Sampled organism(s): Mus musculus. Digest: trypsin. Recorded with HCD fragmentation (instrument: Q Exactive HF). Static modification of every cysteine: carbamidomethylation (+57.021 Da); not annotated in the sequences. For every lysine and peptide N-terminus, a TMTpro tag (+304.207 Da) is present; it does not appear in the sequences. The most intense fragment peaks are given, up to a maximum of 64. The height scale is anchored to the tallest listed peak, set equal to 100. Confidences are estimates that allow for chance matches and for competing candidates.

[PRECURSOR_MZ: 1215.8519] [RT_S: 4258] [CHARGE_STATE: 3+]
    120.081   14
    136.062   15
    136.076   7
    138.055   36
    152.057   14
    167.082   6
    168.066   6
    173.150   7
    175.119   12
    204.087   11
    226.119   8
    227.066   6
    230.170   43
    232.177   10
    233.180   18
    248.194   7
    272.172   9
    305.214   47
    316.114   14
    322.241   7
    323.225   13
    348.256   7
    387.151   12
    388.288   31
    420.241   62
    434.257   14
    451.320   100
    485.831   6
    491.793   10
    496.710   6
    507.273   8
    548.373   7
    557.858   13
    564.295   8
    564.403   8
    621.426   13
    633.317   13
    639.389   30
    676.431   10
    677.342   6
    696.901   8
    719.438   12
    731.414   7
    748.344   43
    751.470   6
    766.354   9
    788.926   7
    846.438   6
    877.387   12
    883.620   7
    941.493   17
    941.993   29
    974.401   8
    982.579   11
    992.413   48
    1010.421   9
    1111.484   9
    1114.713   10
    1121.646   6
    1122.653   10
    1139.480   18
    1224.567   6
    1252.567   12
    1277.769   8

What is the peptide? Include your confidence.
1. DSGS(ph)DEDFLM(ox)EDDDDS(ph)DYGSSKK | 90%

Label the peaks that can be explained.
120.081,immonium F
136.076,immonium Y
305.214,whole tag
420.241,b1
451.320,y1
485.831,y3 2+
507.273,b2
557.858,y5 2+
564.295,b3
633.317,b4-H3PO4
639.389,y6 2+
696.901,y7 2+
731.414,y8-H3PO4 2+
748.344,b5-H3PO4
788.926,y9-H3PO4 2+
846.438,y10-H3PO4 2+
877.387,b6-H3PO4
883.620,y2
992.413,b7-H3PO4
1114.713,y5
1139.480,b8-H3PO4
1252.567,b9-H3PO4
1277.769,y6

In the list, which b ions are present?
b1, b2 and b3.